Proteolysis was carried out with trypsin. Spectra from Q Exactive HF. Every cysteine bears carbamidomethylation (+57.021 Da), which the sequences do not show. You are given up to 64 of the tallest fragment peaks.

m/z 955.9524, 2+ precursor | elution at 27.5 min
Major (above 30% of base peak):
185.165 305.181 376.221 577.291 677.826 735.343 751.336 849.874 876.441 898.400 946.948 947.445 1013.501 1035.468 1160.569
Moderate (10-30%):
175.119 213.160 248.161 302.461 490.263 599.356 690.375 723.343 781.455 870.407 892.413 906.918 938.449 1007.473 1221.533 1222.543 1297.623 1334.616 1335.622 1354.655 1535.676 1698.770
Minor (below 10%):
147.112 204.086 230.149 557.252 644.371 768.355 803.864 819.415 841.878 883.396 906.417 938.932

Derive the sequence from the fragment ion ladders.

Precursor record: m/z 955.9524 | charge 2+ | neutral mass 1909.890 Da.

y series, read from the C-terminus, starting from water plus a proton (19.018):
y1 147.112: +128.094 = K
y2 248.161: +101.049 = T
y3 305.181: +57.020 = G
y4 376.221: +71.040 = A
y5 490.263: +114.042 = N
y6 577.291: +87.028 = S
y7 690.375: +113.084 = L/I
y8 819.415: +129.040 = E
y9 876.441: +57.026 = G
y10 1013.501: +137.060 = H
y11 1160.569: +147.068 = F
y12 1297.623: +137.054 = H
y13 1354.655: +57.032 = G
y? 1698.770: +344.115 = an unread stretch
End of the y ladder to MH+: 212.13 = an unread stretch

The b ions, taken from the N-terminus, build up from a proton (1.007):
b2 213.160: +212.153 = a gap, perhaps L/I + V
b? 557.252: +344.092 = an unread stretch
b? 751.336: +194.084 = a gap, perhaps G + H
b? 898.400: +147.064 = F
b? 1035.468: +137.068 = H
b? 1221.533: +186.065 = a gap, perhaps W, or A + D, or E + G
b? 1334.616: +113.083 = L/I
b? 1535.676: +201.060 = a gap, perhaps N + S

Reading, N- to C-terminus: [212.153][344.092]GHFHGELSNAGTK (unresolved stretches are given as masses). I and L are not distinguished.

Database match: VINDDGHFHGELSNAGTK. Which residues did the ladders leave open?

Gap 212.153 -> VI (212.152)
Gap 344.092 -> NDD (344.097)
Total: 1909.892 Da calculated, 1909.890 Da from the precursor.

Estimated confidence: 99%
Fragment ions: 147.112: y1+, 185.165: a2+, 213.160: b2+, 230.149: y2-H2O+, 248.161: y2+, 305.181: y3+, 376.221: y4+, 490.263: y5+, 557.252: b5+, 577.291: y6+, 677.826: y13++, 690.375: y7+, 723.343: a7+, 735.343: y14++, 751.336: b7+, 768.355: b14++, 803.864: b15++, 819.415: y8+, 849.874: y16++, 870.407: a8+, 876.441: y9+, 898.400: b8+, 906.417: y17++, 906.918: y17++ isotope, 946.948: prec-H2O++, 947.445: prec-NH3++, 1007.473: a9+, 1013.501: y10+, 1035.468: b9+, 1160.569: y11+, 1221.533: b11+, 1222.543: b11+ isotope, 1297.623: y12+, 1334.616: b12+, 1335.622: b12+ isotope, 1354.655: y13+, 1535.676: b14+, 1698.770: y16+